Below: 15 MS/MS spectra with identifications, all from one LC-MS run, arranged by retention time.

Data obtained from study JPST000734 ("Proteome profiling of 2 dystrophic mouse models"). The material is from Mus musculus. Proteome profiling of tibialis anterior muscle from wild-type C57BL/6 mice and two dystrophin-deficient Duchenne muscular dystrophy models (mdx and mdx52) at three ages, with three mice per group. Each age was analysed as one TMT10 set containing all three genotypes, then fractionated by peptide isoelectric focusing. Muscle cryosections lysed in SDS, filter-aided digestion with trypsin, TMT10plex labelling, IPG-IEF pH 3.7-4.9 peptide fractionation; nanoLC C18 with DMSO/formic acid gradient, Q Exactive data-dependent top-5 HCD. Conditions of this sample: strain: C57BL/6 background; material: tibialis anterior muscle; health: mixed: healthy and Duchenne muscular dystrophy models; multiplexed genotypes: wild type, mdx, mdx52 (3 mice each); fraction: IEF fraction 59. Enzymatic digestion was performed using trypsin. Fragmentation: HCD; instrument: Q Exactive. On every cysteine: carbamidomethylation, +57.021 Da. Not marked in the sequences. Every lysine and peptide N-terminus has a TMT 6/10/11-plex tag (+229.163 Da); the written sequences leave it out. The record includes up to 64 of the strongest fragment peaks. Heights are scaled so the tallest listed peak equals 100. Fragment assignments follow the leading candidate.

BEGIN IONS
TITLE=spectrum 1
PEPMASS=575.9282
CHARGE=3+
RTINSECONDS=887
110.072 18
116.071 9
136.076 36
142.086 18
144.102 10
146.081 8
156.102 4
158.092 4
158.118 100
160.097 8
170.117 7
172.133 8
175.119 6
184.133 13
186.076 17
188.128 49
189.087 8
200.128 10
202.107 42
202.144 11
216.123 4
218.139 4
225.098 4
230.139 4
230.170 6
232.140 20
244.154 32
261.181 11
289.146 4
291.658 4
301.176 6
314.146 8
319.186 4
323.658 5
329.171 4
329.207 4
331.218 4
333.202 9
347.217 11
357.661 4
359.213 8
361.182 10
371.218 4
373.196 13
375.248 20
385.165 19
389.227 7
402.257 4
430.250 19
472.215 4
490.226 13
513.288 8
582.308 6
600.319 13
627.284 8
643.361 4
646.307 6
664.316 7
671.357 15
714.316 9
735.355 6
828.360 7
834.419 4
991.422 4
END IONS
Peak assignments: y1 +R 175.119, y2 +G 232.140, y3 +E 361.182, y4 +E 490.226, y5 +H 627.284, y5^2 314.146, y6 +S 714.316, y6^2 357.661, y7 +N 828.360, y8 +Y 991.422, b1 +E 359.213, b2 +A 430.250, b4 +M[+15.9949]S 664.316, b5 +A 735.355, y1-NH3 158.092, y4-H2O 472.215, b3-CH4SO 513.288, b4-CH4SO 600.319, b4-H2O 646.307, b5-CH4SO 671.357, b6-CH4SO 834.419, a1 331.218, a2 402.257, imm. H 110.072, imm. Y 136.076, tag ion 230.170
Peptide matches:
- EAM[+15.9949]SAYNSHEEGR (confidence 99%)
PTMs: oxidation on M3; Precursor mass error: +0.0 ppm

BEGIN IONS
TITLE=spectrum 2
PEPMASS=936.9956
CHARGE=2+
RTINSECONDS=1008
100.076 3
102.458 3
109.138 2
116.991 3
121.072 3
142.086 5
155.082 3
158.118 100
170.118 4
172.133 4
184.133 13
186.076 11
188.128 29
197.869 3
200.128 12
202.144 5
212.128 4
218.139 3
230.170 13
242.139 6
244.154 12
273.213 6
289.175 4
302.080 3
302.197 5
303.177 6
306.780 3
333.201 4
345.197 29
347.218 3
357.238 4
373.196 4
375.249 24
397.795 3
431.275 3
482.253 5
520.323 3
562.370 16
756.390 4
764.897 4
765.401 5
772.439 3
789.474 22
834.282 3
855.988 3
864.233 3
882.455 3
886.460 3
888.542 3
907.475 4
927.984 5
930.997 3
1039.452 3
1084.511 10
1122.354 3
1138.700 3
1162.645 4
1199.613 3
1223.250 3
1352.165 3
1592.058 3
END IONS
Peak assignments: y2 +QR 303.177, y4 +KE 789.474, y11^2 764.897, b1 +D 345.197, b2 +H 482.253, b6 882.455, b8 +SD 1084.511, y4-NH3 772.439, y11-NH3^2 756.390, precursor-H2O^2 927.984, tag ion 230.170, y11^2 M+1 765.401
Peptide matches:
- DHTEGLSDKEQR (confidence 90%)
PTMs: only the fixed ones; Precursor mass error: +1.3 ppm

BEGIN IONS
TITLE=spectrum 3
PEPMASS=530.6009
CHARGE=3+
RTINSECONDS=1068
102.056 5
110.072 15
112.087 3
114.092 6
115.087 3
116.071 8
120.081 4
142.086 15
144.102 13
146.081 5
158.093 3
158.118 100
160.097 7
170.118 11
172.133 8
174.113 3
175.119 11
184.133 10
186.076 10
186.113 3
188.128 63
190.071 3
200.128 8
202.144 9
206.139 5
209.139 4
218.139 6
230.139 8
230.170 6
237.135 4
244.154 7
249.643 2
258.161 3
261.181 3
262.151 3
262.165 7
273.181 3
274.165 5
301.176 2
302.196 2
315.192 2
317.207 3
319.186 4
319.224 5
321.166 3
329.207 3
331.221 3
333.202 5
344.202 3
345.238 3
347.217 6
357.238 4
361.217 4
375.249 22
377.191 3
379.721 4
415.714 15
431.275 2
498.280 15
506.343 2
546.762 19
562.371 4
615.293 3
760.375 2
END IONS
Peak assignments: y1 +R 175.119, y2 +S 262.151, y3 +V 361.217, y4 +H 498.280, y4^2 249.643, y6 +FD 760.375, b2^2 +ER 258.161, b5^2 +AED 415.714, b7^2 +FD 546.762, b8^2 +H 615.293, y1-NH3 158.093, a1 331.221, imm. E 102.056, imm. H 110.072, imm. R-NH3 112.087, imm. F 120.081, tag ion 230.170
Peptide matches:
- ERAEDFDHVSR (confidence 99%)
PTMs: only the fixed ones; Precursor mass error: +0.8 ppm

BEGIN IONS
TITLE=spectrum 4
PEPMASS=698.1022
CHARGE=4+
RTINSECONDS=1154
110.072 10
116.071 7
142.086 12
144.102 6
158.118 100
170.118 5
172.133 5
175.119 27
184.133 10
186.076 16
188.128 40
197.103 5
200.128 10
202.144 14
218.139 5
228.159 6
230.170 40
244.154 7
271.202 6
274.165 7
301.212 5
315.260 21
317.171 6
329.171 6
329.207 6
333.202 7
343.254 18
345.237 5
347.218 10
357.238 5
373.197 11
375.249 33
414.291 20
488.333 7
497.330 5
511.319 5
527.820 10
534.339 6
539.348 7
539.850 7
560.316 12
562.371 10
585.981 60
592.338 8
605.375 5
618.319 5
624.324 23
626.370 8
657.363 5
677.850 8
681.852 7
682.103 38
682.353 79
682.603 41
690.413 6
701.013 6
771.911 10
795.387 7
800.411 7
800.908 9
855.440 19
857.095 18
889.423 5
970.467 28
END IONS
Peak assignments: y1 +R 175.119, y5 560.316, y7^2 +KH 527.820, y8^2 +E 592.338, y11^2 +TEE 771.911, y13^3 +GR 585.981, y14^3 +D 624.324, b1 +I 343.254, b2 +A 414.291, b3-CH4SO 497.330, b4-CH4SO 626.370, b6-CH4SO 855.440, b7-CH4SO 970.467, a1 315.260, precursor-CH4SO^4 682.103, imm. H 110.072, tag ion 230.170, precursor-CH4SO^4 M+1 682.353, precursor-CH4SO^4 M+2 682.603
Peptide matches:
- IAM[+15.9949]ENDDGRTEEEKHSAVQR (confidence 90%)
PTMs: oxidation on M3; Precursor mass error: -0.7 ppm

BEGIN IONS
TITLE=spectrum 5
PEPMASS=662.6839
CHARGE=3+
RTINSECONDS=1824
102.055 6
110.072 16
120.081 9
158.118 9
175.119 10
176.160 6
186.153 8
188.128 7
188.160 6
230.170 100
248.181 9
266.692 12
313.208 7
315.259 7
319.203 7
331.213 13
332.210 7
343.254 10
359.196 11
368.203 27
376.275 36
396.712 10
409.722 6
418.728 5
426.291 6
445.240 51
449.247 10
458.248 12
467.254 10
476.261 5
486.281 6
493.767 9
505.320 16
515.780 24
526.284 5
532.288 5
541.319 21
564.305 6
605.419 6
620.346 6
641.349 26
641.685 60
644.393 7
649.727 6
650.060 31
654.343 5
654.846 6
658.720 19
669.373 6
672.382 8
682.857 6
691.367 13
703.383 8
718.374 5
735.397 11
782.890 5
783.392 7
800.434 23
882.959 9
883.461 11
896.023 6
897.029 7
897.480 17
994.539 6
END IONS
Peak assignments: y1 +K 376.275, y2^2 +R 266.692, y3^2 +E 331.213, y6^2 +NFE 526.284, y9^2 +QTT 691.367, y3-NH3 644.393, y9-NH3^2 682.857, b2-CH4SO 426.291, b3-CH4SO 541.319, b4-CH4SO 669.373, precursor-CH4SO^3 641.349, imm. E 102.055, imm. F 120.081, tag ion 230.170, precursor-CH4SO^3 M+1 641.685
Peptide matches:
- M[+15.9949]LDQTTNFEERK (confidence 90%)
PTMs: oxidation on M1; Precursor mass error: +0.3 ppm

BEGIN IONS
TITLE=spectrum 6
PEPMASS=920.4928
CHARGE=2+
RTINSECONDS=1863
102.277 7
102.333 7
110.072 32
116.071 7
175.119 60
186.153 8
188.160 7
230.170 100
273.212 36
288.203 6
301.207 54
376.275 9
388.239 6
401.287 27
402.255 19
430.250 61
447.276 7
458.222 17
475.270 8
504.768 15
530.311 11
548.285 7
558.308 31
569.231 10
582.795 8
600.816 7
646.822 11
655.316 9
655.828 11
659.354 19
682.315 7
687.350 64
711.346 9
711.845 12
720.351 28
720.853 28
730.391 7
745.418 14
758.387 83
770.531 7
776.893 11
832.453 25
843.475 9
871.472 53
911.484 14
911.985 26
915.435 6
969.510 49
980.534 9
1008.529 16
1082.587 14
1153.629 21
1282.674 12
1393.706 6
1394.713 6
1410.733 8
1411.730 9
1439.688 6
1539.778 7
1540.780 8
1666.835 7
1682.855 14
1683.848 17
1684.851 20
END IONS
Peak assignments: y1 +R 175.119, y2 +I 288.203, y3 +I 401.287, y6 +SQE 745.418, y7 +S 832.453, y8 +H 969.510, y9 +I 1082.587, y10 +A 1153.629, y11 +E 1282.674, y12 +Q 1410.733, y13 +E 1539.778, b1 +A 301.207, b2 +E 430.250, b3 +Q 558.308, b4 +E 687.350, b5 +A 758.387, b6 +I 871.472, b7 +H 1008.529, b7^2 504.768, b8^2 +S 548.285, b10^2 +SQ 655.828, b11 +E 1439.688, b11^2 720.351, b12^2 +I 776.893, y12-NH3 1393.706, b9-H2O^2 582.795, b10-H2O^2 646.822, b11-H2O^2 711.346, b11-NH3^2 711.845, a1 273.212, a2 402.255, a3 530.311, a4 659.354, a5 730.391, a6 843.475, a7 980.534, precursor-H2O^2 911.484, precursor-NH3^2 911.985, SQEI internal 458.222, imm. H 110.072, tag ion 230.170, b11^2 M+1 720.853, y12-NH3 M+1 1394.713, y12 M+1 1411.730, y13 M+1 1540.780
Peptide matches:
- AEQEAIHSSQEIIR (confidence 99%)
PTMs: only the fixed ones; Precursor mass error: +1.1 ppm

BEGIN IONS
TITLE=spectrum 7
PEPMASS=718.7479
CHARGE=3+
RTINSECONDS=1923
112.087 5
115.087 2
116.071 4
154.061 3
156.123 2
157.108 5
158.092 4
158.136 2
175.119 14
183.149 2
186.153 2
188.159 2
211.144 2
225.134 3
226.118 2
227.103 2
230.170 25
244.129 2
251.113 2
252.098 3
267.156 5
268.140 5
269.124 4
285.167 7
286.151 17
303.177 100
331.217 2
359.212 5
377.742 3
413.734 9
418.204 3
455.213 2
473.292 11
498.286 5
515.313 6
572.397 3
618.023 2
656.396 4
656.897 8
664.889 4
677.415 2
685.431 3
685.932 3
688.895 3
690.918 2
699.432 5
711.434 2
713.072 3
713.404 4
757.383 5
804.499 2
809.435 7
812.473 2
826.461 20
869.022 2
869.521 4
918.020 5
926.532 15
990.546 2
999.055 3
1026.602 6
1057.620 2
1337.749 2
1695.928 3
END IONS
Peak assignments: y1 +R 175.119, y2 +Q 303.177, y3 +D 418.204, y6 +PLE 757.383, y9^2 +ITK 664.889, b1 +E 359.212, b2 +R 515.313, b4 +PV 711.434, b5 +D 826.461, b5^2 413.734, b8^2 +ITK 699.432, b10^2 +PL 804.499, b11^2 +E 869.022, b12^2 +D 926.532, y1-H2O 157.108, y1-NH3 158.092, y2-H2O 285.167, y2-NH3 286.151, y10-H2O^2 713.404, b2-NH3 498.286, b5-NH3 809.435, b8-NH3^2 690.918, b12-NH3^2 918.020, a1 331.217, precursor-NH3^3 713.072, PL-CO internal 183.149, PL internal 211.144, PLED internal 455.213, ITK internal 572.397, imm. R-NH3 112.087, tag ion 230.170, b11^2 M+1 869.521
Peptide matches:
- ERPVDITKPLEDQR (confidence 99%)
PTMs: only the fixed ones; Precursor mass error: +0.4 ppm

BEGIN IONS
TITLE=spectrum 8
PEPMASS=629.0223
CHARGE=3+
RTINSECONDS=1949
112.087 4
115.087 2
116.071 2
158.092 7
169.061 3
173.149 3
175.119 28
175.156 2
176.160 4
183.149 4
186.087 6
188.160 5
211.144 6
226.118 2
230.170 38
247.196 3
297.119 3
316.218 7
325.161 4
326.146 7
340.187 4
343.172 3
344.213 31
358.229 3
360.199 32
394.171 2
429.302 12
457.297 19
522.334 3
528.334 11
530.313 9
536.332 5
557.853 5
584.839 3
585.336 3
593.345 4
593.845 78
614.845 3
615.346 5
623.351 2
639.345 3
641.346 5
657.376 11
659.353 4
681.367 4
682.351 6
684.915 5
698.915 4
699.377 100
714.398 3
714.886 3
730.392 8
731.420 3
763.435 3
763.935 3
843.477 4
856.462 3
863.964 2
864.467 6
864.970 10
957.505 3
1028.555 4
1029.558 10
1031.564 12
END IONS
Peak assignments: y1 +R 175.119, y3 +GQ 360.199, y6 +PLE 699.377, y9^2 +GKD 614.845, y11^2 +AE 714.886, b1 +N 344.213, b2 +I 457.297, b3 +A 528.334, b4 +E 657.376, b5 +G 714.398, b6^2 +K 536.332, b7^2 +D 593.845, b9^2 +PL 698.915, b10^2 +E 763.435, y1-NH3 158.092, y3-NH3 343.172, y6-H2O 681.367, y6-NH3 682.351, b7-H2O^2 584.839, b7-NH3^2 585.336, a1 316.218, a2 429.302, precursor-NH3^3 623.351, PL-CO internal 183.149, GQ internal 186.087, PL internal 211.144, PLE internal 340.187, GKD internal 530.313, EGKD internal 659.353, imm. R-NH3 112.087, tag ion 230.170, b10^2 M+1 763.935
Peptide matches:
- NIAEGKDPLEGQR (confidence 99%)
PTMs: only the fixed ones; Precursor mass error: -1.1 ppm

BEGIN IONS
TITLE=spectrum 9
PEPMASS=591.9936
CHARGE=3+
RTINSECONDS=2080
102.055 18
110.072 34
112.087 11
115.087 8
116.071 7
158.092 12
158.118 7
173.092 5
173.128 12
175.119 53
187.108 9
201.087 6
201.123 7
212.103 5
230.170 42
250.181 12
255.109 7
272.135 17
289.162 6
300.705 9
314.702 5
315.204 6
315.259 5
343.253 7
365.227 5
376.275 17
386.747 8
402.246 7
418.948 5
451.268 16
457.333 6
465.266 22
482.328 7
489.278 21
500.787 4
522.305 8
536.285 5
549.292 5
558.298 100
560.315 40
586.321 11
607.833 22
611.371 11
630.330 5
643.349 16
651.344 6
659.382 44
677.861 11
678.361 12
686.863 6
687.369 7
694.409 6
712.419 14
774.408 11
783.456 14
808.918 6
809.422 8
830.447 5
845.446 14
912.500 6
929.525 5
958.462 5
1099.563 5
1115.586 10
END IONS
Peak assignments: y1 +R 175.119, y2 +N 289.162, y3 +L 402.246, y4 +S 489.278, y5 +A 560.315, y6 +V 659.382, y7 +D 774.408, y8 +A 845.446, b1 +L 343.253, b2^2 +R 250.181, b3^2 +E 314.702, b4^2 +T 365.227, b6 +AE 929.525, b6^2 465.266, b7^2 +A 500.787, b8 +D 1115.586, b8^2 558.298, b9^2 +V 607.833, b10^2 +A 643.349, b11^2 +S 686.863, y1-NH3 158.092, y2-NH3 272.135, b2-NH3 482.328, b3-NH3 611.371, b4-NH3 712.419, b5-NH3 783.456, b6-NH3 912.500, b8-H2O^2 549.292, b11-H2O^2 677.861, a1 315.259, precursor-NH3^3 586.321, TA internal 173.092, SL-CO internal 173.128, AE internal 201.087, SL internal 201.123, imm. E 102.055, imm. R-NH3 112.087, tag ion 230.170, b11-H2O^2 M+1 678.361, b11^2 M+1 687.369
Peptide matches:
- LRETAEADVASLNR (confidence 99%)
PTMs: only the fixed ones; Precursor mass error: +0.3 ppm

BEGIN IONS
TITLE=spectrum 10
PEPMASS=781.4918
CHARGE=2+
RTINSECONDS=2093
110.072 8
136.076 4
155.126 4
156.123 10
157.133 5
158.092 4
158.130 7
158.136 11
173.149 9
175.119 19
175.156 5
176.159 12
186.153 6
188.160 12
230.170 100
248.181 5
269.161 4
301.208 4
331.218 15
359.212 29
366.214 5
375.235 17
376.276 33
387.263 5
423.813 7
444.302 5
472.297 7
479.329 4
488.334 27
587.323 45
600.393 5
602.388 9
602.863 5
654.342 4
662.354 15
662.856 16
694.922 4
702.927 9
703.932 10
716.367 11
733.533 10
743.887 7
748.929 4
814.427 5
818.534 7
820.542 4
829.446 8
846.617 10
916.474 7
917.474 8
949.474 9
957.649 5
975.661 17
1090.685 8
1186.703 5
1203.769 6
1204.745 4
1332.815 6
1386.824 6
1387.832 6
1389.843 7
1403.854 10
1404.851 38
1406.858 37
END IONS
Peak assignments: y1 +K 376.276, y2 +K 733.533, y3 +L 846.617, y4 +E 975.661, y4^2 488.334, y5 +D 1090.685, y6 +L 1203.769, y6^2 602.388, b1 +E 359.212, b2 +L 472.297, b3 +D 587.323, b4 +E 716.367, b5 +L 829.446, b6 +K 1186.703, y4-H2O 957.649, y4-H2O^2 479.329, a1 331.218, a2 444.302, ELK internal 600.393, tag ion 230.170
Peptide matches:
- ELDELKK (confidence 99%)
PTMs: only the fixed ones; Precursor mass error: -0.3 ppm

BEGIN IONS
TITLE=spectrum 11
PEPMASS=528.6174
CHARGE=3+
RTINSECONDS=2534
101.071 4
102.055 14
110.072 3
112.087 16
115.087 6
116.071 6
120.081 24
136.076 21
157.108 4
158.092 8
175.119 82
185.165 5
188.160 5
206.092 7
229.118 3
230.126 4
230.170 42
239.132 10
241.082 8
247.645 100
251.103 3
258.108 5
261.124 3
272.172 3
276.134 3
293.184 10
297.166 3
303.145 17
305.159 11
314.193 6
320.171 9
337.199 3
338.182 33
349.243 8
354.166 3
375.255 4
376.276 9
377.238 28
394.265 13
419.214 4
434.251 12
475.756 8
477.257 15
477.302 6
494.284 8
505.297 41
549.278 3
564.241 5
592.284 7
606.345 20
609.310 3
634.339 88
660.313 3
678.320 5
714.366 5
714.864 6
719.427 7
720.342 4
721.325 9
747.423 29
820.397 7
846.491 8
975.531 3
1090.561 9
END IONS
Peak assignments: y1 +R 175.119, y3 +YR 494.284, y3^2 247.645, y4 +D 609.310, y4^2 305.159, y6^2 +VE 419.214, y7^2 +L 475.756, b1 +F 377.238, b2 +Q 505.297, b3 +E 634.339, b4 +L 747.423, b5 +V 846.491, b6 +E 975.531, b7 +D 1090.561, y1-H2O 157.108, y1-NH3 158.092, y2-NH3 314.193, y3-NH3 477.257, y3-NH3^2 239.132, y4-NH3 592.284, y5-H2O 720.342, y5-NH3 721.325, y6-NH3 820.397, a1 349.243, a2 477.302, a3 606.345, a4 719.427, VE internal 229.118, QE internal 258.108, YR internal 320.171, EDYR internal 564.241, imm. Q 101.071, imm. E 102.055, imm. R-NH3 112.087, imm. F 120.081, imm. Y 136.076, tag ion 230.170
Peptide matches:
- FQELVEDYRR (confidence 99%)
PTMs: only the fixed ones; Precursor mass error: -0.2 ppm

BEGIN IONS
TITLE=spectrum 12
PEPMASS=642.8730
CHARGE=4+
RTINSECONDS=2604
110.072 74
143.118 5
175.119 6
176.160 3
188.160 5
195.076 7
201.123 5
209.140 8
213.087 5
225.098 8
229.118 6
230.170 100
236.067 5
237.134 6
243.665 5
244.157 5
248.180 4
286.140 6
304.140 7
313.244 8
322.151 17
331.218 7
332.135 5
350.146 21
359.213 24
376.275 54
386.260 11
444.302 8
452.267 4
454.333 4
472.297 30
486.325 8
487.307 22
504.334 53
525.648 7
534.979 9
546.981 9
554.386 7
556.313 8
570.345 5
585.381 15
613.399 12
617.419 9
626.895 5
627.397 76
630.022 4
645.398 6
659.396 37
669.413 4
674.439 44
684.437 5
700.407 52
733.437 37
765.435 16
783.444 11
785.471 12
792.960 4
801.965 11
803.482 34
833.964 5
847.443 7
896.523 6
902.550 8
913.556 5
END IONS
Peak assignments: y1 +K 376.275, y2 +Q 504.334, y3 +I 617.419, y4 +G 674.439, y5 +E 803.482, y6 +V 902.550, b1 +E 359.213, b2 +I 472.297, b3 +I 585.381, b4 +D 700.407, b5 +M[+15.9949] 847.443, b7^2 +IK 659.396, b9^2 +PD 765.435, b10^2 +H 833.964, b10^3 556.313, y2-H2O 486.325, y2-NH3 487.307, y2-NH3^2 244.157, y5-H2O 785.471, b5-CH4SO 783.444, b6-CH4SO 896.523, a1 331.218, a2 444.302, ID-CO internal 201.123, HV-CO internal 209.140, PD internal 213.087, ID internal 229.118, HV internal 237.134, VEG internal 286.140, PDH internal 350.146, KPD internal 570.345, imm. H 110.072, tag ion 230.170
Peptide matches:
- EIIDM[+15.9949]IKPDHVEGIQK (confidence 99%)
PTMs: oxidation on M5; Precursor mass error: +1.1 ppm

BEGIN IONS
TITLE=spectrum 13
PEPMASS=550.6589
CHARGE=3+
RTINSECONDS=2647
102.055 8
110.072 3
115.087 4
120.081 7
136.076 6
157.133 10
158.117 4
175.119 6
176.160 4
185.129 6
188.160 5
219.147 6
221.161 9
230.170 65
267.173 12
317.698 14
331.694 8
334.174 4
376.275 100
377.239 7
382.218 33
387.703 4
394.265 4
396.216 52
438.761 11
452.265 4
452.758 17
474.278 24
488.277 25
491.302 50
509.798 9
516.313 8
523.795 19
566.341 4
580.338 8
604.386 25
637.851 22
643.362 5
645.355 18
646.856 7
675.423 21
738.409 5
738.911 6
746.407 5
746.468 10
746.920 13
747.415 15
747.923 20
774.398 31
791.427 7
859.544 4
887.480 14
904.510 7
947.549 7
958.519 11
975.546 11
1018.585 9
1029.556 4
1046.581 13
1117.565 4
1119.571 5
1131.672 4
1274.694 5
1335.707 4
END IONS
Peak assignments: y1 +K 376.275, y2 +D 491.302, y3 +L 604.386, y4 +A 675.423, y6 +LA 859.544, b1 +F 377.239, b2^2 +R 267.173, b3^2 +E 331.694, b4 +E 791.427, b4^2 396.216, b5 +L 904.510, b5^2 452.758, b6 +A 975.546, b6^2 488.277, b7 +A 1046.581, b7^2 523.795, b8^2 +L 580.338, b9 +D 1274.694, b9^2 637.851, y2-NH3 474.278, b2-NH3 516.313, b3-NH3 645.355, b4-NH3 774.398, b4-NH3^2 387.703, b5-NH3 887.480, b6-NH3 958.519, b7-NH3 1029.556, a6 947.549, a7 1018.585, LA-CO internal 157.133, LA internal 185.129, imm. E 102.055, imm. F 120.081, tag ion 230.170
Peptide matches:
- FREELAALDK (confidence 99%)
PTMs: only the fixed ones; Precursor mass error: -0.3 ppm

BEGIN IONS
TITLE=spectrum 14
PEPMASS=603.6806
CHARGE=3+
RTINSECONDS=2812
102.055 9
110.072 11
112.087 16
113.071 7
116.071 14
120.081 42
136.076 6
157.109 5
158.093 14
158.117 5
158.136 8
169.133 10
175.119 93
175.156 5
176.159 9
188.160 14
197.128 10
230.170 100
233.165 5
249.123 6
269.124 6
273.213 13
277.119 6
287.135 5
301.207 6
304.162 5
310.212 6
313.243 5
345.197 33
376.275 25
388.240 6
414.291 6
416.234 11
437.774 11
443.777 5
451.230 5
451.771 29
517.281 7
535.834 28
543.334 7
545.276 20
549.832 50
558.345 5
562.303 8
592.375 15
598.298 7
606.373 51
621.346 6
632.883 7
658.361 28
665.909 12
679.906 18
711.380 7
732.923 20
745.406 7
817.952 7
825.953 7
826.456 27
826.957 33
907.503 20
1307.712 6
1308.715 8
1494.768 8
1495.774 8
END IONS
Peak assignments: y1 +R 175.119, y2 +E 304.162, y3 +F 451.230, y4 +F 598.298, y5 +L 711.380, y7 +PV 907.503, y8^2 +K 632.883, y10^2 +AE 732.923, b1 +D 345.197, b2 +A 416.234, b3 +E 545.276, b4^2 +K 451.771, b6^2 +PV 549.832, b7^2 +L 606.373, b8^2 +F 679.906, y1-H2O 157.109, y1-NH3 158.093, y2-NH3 287.135, a2 388.240, a3 517.281, PV-CO internal 169.133, PV internal 197.128, FE-CO internal 249.123, FE internal 277.119, PVL internal 310.212, AEK internal 558.345, imm. E 102.055, imm. R-NH3 112.087, imm. F 120.081, tag ion 230.170
Peptide matches:
- DAEKPVLFFER (confidence 99%)
PTMs: only the fixed ones; Precursor mass error: -2.1 ppm

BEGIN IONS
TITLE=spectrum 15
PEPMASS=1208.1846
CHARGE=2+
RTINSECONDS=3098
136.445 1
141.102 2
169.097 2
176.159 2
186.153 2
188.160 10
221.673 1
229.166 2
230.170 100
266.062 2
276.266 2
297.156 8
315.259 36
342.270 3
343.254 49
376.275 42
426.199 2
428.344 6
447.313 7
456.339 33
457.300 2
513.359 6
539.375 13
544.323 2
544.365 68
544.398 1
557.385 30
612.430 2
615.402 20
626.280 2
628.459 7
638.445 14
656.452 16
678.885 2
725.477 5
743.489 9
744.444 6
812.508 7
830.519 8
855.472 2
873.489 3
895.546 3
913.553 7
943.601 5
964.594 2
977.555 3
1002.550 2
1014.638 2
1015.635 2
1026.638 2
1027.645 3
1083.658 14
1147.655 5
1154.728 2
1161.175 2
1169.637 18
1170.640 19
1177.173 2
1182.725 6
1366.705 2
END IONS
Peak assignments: y1 +K 376.275, y2 +A 447.313, y3 +P 544.365, y4 +A 615.402, y5 +E 744.444, y6 +E 873.489, y9 +PAQ 1169.637, b1 +I 343.254, b2 +I 456.339, b3 +T 557.385, b4 +V 656.452, b5 +S 743.489, b6 +S 830.519, b7 +M[+15.9949] 977.555, b9 +LG 1147.655, y6-H2O 855.472, b3-H2O 539.375, b4-H2O 638.445, b5-H2O 725.477, b6-H2O 812.508, b7-CH4SO 913.553, b8-CH4SO 1026.638, b9-CH4SO 1083.658, b10-CH4SO 1182.725, a1 315.259, a2 428.344, a4 628.459, PA-CO internal 141.102, PA internal 169.097, PAQ internal 297.156, PAQE internal 426.199, PAQEEA internal 626.280, tag ion 230.170, y9 M+1 1170.640
Peptide matches:
- IITVSSM[+15.9949]LGVPAQEEAPAK (confidence 99%)
PTMs: oxidation on M7; Precursor mass error: +2.1 ppm